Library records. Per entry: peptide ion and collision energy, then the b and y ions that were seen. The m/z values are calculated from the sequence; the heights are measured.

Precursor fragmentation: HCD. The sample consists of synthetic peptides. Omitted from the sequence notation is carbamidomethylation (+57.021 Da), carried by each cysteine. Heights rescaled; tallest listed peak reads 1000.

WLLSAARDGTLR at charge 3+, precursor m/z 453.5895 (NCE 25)
    175.119 (20) <y1>
    300.171 (80) <b2>
    394.722 (10) <y7^2+>
    430.241 (30) <y8^2+>
    446.272 (20) <y4>
    473.757 (260) <y9^2+>
    530.299 (1000) <y10^2+>
    586.841 (440) <y11^2+>

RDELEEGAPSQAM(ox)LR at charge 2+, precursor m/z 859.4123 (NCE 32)
    175.119 (667) <y1>
    272.135 (333) <b2>
    643.305 (333) <b5>
    772.347 (667) <b6>
    818.419 (667) <y7>
    900.406 (1000) <b8>

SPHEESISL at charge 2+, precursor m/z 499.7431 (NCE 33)
    110.071 (80) <H immonium>
    132.102 (620) <y1>
    185.092 (30) <b2>
    219.134 (1000) <y2>
    322.151 (110) <b3>
    334.138 (20) <b6^2+>
    390.680 (20) <b7^2+>
    434.196 (20) <b8^2+>
    451.194 (110) <b4>
    580.236 (170) <b5>
    667.268 (380) <b6>
    780.352 (130) <b7>
    867.384 (90) <b8>

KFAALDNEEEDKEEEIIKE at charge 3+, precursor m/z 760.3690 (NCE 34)
    148.060 (143) <y1>
    276.155 (1000) <y2>
    347.208 (114) <b3>
    389.239 (171) <y3>
    418.245 (143) <b4>
    531.329 (171) <b5>
    631.366 (57) <y5>
    646.356 (114) <b6>
    824.870 (86) <b14^2+>
    889.441 (200) <b8>
    945.934 (86) <b16^2+>
    1002.468 (114) <y17^2+>
    1018.484 (114) <b9>
    1147.527 (57) <b10>
    1262.554 (114) <b11>

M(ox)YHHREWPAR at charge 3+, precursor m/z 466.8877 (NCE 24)
    172.108 (20) <y3^2+>
    175.119 (130) <y1>
    311.106 (60) <b2>
    343.209 (180) <y3>
    371.166 (80) <b5^2+>
    407.720 (330) <y6^2+>
    435.687 (100) <b6^2+>
    448.165 (180) <b3>
    476.249 (1000) <y7^2+>
    528.727 (90) <b7^2+>
    529.288 (80) <y4>
    544.779 (980) <y8^2+>
    577.253 (10) <b8^2+>
    585.224 (50) <b4>
    612.772 (100) <b9^2+>
    626.310 (240) <y9^2+>
    658.331 (60) <y5>

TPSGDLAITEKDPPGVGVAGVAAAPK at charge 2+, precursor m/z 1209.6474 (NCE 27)
    244.166 (140) <y2>
    315.203 (70) <y3>
    386.240 (50) <y4>
    457.277 (80) <y5>
    458.188 (20) <b5>
    571.272 (40) <b6>
    613.367 (40) <y7>
    642.309 (90) <b7>
    684.404 (30) <y8>
    755.393 (150) <b8>
    840.494 (70) <y10>
    856.441 (30) <b9>
    888.996 (20) <y19^2+>
    903.468 (10) <b19^2+>
    924.515 (30) <y20^2+>
    931.978 (20) <b20^2+>
    981.057 (70) <y21^2+>
    985.484 (70) <b10>
    996.584 (20) <y12>
    1017.031 (40) <b22^2+>
    1052.550 (40) <b23^2+>
    1067.081 (20) <y23^2+>
    1088.068 (120) <b24^2+>
    1093.636 (30) <y13>
    1110.597 (50) <y24^2+>
    1113.579 (90) <b11>
    1159.124 (20) <y25^2+>
    1190.689 (1000) <y14>
    1228.606 (740) <b12>
    1305.716 (130) <y15>
    1325.658 (20) <b13>
    1422.711 (10) <b14>
    1433.811 (60) <y16>
    1562.854 (40) <y17>
    1578.801 (30) <b16>
    1663.901 (80) <y18>
    1776.985 (30) <y19>
    1848.023 (20) <y20>
    1962.018 (20) <b21>

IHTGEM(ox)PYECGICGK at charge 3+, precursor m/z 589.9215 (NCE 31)
    147.113 (140) <y1>
    204.134 (160) <y2>
    251.150 (230) <b2>
    269.635 (10) <b5^2+>
    343.152 (410) <b6^2+>
    347.654 (70) <y6^2+>
    352.198 (80) <b3>
    364.165 (470) <y3>
    391.679 (70) <b7^2+>
    409.219 (20) <b4>
    412.175 (80) <y7^2+>
    477.249 (60) <y4>
    534.270 (350) <y5>
    537.732 (10) <b9^2+>
    538.262 (410) <b5>
    542.234 (280) <y9^2+>
    685.297 (1000) <b6>
    694.301 (630) <y6>
    823.344 (690) <y7>
    945.413 (50) <b8>
    986.407 (150) <y8>
    1074.456 (50) <b9>
    1083.460 (260) <y9>

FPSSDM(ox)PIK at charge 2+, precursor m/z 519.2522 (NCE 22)
    147.113 (40) <y1>
    245.128 (160) <b2>
    332.160 (30) <b3>
    357.250 (30) <y3>
    397.192 (40) <y7^2+>
    445.718 (1000) <y8^2+>
    504.285 (40) <y4>
    534.219 (40) <b5>
    619.312 (20) <y5>
    681.255 (30) <b6>
    706.344 (50) <y6>
    793.376 (380) <y7>
    890.429 (100) <y8>
    891.392 (50) <b8>

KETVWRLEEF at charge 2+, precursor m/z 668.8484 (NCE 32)
    166.086 (267) <y1>
    258.145 (213) <b2>
    295.129 (40) <y2>
    359.193 (67) <b3>
    400.724 (27) <b6^2+>
    458.261 (53) <b4>
    521.788 (107) <b8^2+>
    586.309 (200) <b9^2+>
    693.357 (147) <y5>
    800.441 (53) <b6>
    879.436 (520) <y6>
    913.525 (27) <b7>
    978.504 (267) <y7>
    1042.568 (80) <b8>
    1079.552 (1000) <y8>
    1171.611 (40) <b9>
    1208.595 (600) <y9>

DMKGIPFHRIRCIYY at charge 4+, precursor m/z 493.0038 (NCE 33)
    182.081 (1000) <y1>
    247.075 (70) <b2>
    321.668 (20) <b6^2+>
    345.145 (110) <y2>
    375.170 (50) <b3>
    432.191 (410) <b4>
    475.580 (300) <y10^3+>
    504.596 (200) <b12^3+>
    522.276 (50) <y7^2+>
    532.282 (40) <y12^3+>
    542.290 (280) <b13^3+>
    545.275 (290) <b5>
    574.980 (70) <y13^3+>
    590.806 (470) <y8^2+>
    596.645 (160) <b14^3+>
    598.324 (20) <b10^2+>
    642.328 (10) <b6>
    664.340 (440) <y9^2+>
    712.866 (820) <y10^2+>
    769.408 (10) <y11^2+>
    797.919 (100) <y12^2+>
    812.932 (20) <b13^2+>
    887.444 (20) <y6>

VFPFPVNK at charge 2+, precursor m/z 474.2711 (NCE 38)
    147.113 (120) <y1>
    229.142 (20) <y4^2+>
    247.144 (60) <b2>
    261.156 (530) <y2>
    344.197 (20) <b3>
    351.203 (60) <y6^2+>
    360.224 (70) <y3>
    457.277 (1000) <y4>
    604.345 (190) <y5>
    701.398 (140) <y6>

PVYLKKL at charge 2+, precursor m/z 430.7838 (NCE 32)
    132.102 (150) <y1>
    197.128 (1000) <b2>
    260.197 (710) <y2>
    332.723 (40) <y5^2+>
    360.192 (530) <b3>
    365.237 (130) <b6^2+>
    382.257 (50) <y6^2+>
    388.292 (680) <y3>
    473.276 (90) <b4>
    501.376 (230) <y4>
    601.371 (50) <b5>
    664.439 (960) <y5>
    729.466 (20) <b6>
    763.508 (400) <y6>

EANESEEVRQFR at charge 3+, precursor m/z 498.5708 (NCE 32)
    175.119 (90) <y1>
    201.087 (40) <b2>
    303.677 (40) <y4^2+>
    322.187 (30) <y2>
    353.211 (220) <y5^2+>
    417.733 (200) <y6^2+>
    450.246 (40) <y3>
    482.254 (280) <y7^2+>
    525.770 (1000) <y8^2+>
    590.291 (470) <y9^2+>
    647.313 (700) <y10^2+>
    682.831 (160) <y11^2+>

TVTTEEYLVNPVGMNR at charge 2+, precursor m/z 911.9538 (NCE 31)
    175.119 (60) <y1>
    201.123 (250) <b2>
    289.162 (60) <y2>
    302.171 (60) <b3>
    403.219 (20) <b4>
    420.202 (50) <y3>
    477.224 (250) <y4>
    532.261 (30) <b5>
    576.292 (40) <y5>
    661.304 (60) <b6>
    673.345 (800) <y6>
    787.388 (1000) <y7>
    824.367 (50) <b7>
    886.456 (750) <y8>
    937.451 (20) <b8>
    999.540 (550) <y9>
    1162.604 (540) <y10>
    1291.646 (420) <y11>
    1420.689 (220) <y12>
    1521.737 (140) <y13>
    1622.784 (160) <y14>